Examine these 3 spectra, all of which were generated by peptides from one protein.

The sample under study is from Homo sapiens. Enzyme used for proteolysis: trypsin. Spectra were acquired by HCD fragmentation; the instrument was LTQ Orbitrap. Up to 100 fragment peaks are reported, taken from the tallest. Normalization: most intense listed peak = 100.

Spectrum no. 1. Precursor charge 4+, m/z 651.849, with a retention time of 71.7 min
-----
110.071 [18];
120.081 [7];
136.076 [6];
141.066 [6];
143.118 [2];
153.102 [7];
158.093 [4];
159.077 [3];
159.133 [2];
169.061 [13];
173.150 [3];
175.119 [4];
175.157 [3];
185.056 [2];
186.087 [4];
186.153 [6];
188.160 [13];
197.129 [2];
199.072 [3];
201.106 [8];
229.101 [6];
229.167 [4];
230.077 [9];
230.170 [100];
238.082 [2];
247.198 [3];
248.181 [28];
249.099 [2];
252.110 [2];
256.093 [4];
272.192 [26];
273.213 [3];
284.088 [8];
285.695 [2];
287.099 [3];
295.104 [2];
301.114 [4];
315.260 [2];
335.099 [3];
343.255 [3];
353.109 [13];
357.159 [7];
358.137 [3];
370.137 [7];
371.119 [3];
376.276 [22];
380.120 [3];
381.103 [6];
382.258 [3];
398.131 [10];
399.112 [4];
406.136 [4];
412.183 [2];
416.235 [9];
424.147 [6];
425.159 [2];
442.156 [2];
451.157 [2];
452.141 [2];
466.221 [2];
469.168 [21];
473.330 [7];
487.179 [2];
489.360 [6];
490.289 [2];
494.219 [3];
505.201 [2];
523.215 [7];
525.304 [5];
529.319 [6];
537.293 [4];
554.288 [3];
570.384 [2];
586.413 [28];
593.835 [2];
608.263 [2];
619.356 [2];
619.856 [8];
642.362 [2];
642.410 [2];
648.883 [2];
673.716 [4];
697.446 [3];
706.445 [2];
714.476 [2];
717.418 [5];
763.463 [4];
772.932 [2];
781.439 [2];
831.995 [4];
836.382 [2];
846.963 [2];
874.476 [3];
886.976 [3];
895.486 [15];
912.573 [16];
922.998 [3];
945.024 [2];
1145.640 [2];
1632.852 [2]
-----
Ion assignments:
376.276 → y1 +K(tmt)
489.360 → y2 +L
586.413 → y3 +P
714.476 → y4 +Q
912.573 → y6 +PT
648.883 → y9²⁺ +NNR
717.418 → y10²⁺ +H
781.439 → y11²⁺ +Q
846.963 → y12²⁺ +M
895.486 → y13²⁺ +P
945.024 → y14²⁺ +V
416.235 → b2 +(tmt)-EG
697.446 → y4-NH3
772.932 → y11-NH3²⁺
886.976 → y13-NH3²⁺
287.099 → internal GDN
301.114 → internal DNA
357.159 → internal PMQ
358.137 → internal GDNA
494.219 → internal PMQH
608.263 → internal PMQHN
110.071 → H immonium
230.170 → tag ion
Hits:
1) (tmt)-EGDNAVPMQHNNRPTQPLK(tmt) | 99%

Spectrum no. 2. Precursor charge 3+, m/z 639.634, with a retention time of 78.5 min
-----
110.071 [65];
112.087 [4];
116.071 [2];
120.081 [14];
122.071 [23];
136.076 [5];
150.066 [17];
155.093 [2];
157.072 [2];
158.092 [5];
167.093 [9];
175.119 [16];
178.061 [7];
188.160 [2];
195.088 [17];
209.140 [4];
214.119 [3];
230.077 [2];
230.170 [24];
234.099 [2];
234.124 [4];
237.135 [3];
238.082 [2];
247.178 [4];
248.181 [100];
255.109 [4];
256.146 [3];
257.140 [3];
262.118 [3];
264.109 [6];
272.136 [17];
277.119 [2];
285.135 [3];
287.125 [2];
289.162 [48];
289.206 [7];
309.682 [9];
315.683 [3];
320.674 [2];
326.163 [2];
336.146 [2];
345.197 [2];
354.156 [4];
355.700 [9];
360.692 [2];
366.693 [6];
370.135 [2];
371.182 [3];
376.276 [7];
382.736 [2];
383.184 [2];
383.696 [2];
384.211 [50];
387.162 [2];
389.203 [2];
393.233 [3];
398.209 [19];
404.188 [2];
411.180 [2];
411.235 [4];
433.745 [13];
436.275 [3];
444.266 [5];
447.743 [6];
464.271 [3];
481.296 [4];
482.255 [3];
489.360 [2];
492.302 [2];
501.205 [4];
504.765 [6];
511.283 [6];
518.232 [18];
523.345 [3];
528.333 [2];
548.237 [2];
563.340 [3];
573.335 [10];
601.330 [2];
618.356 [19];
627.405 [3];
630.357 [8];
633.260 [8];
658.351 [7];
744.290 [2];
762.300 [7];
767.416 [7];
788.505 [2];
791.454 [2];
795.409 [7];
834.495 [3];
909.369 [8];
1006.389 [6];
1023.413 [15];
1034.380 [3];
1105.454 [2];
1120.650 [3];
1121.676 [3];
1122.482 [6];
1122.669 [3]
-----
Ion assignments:
175.119 → y1 +R
289.162 → y2 +N
404.188 → y3 +D
518.232 → y4 +N
633.260 → y5 +D
762.300 → y6 +E
909.369 → y7 +F
1023.413 → y8 +N
1122.482 → y9 +V
511.283 → b3 +(tmt)-GHS
256.146 → b3²⁺
658.351 → b4 +F
795.409 → b5 +H
398.209 → b5²⁺
447.743 → b6²⁺ +V
504.765 → b7²⁺ +N
158.092 → y1-NH3
272.136 → y2-NH3
387.162 → y3-NH3
501.205 → y4-NH3
744.290 → y6-H2O
1006.389 → y8-NH3
1105.454 → y9-NH3
320.674 → b4-H2O²⁺
389.203 → b5-H2O²⁺
630.357 → a4
767.416 → a5
110.071 → H immonium
112.087 → R-NH3 immonium
120.081 → F immonium
230.170 → tag ion
Hits:
1) (tmt)-GHSFHVNFEDNDNR | 99%

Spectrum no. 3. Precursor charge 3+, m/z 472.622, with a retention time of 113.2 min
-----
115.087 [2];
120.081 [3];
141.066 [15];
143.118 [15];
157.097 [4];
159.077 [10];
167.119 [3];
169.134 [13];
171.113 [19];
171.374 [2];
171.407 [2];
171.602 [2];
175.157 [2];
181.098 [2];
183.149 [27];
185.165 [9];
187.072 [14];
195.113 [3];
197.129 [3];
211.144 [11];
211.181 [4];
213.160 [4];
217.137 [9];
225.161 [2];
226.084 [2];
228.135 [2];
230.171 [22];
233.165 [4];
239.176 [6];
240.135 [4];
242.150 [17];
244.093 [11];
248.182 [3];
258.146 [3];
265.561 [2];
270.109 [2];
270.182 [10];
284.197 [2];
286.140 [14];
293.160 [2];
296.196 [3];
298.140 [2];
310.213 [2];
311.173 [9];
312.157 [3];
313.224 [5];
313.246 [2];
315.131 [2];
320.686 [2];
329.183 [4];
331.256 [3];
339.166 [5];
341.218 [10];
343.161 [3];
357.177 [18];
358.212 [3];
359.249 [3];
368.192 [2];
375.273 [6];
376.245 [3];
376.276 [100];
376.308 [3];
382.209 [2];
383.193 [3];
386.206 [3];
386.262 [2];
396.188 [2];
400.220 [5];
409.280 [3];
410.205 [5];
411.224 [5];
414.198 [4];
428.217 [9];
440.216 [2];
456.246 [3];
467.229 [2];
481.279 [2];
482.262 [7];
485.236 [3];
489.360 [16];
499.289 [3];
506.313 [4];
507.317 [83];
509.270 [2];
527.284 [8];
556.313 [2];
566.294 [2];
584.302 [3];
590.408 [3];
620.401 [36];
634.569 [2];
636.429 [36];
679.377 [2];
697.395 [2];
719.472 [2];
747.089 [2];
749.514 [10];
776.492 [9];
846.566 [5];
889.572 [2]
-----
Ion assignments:
376.276 → y1 +K(tmt)
507.317 → y2 +M
620.401 → y3 +L
719.472 → y4 +V
776.492 → y5 +G
889.572 → y6 +I
187.072 → b2 +AD
244.093 → b3 +G
357.177 → b4 +L
428.217 → b5 +A
527.284 → b6 +V
697.395 → b8 +IG
359.249 → y1-NH3
226.084 → b3-H2O
339.166 → b4-H2O
410.205 → b5-H2O
509.270 → b6-H2O
679.377 → b8-H2O
159.077 → a2
329.183 → a4
400.220 → a5
499.289 → a6
143.118 → internal GL-CO
157.097 → internal GV
171.113 → internal GL
185.165 → internal VI-CO
213.160 → internal VI
242.150 → internal GLA
270.182 → internal VIG
284.197 → internal LAV
286.140 → internal DGL
341.218 → internal GLAV
230.171 → tag ion
Hits:
1) ADGLAVIGVLMK(tmt) | 99%

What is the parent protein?
Carbonic anhydrase 1 (CA1, P00915).

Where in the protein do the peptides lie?
GHSFHVNFEDNDNR (64-77), ADGLAVIGVLMK (139-150), EGDNAVPMQHNNRPTQPLK (235-253).

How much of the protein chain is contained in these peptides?
Sequence coverage: 45/261 residues, 17%.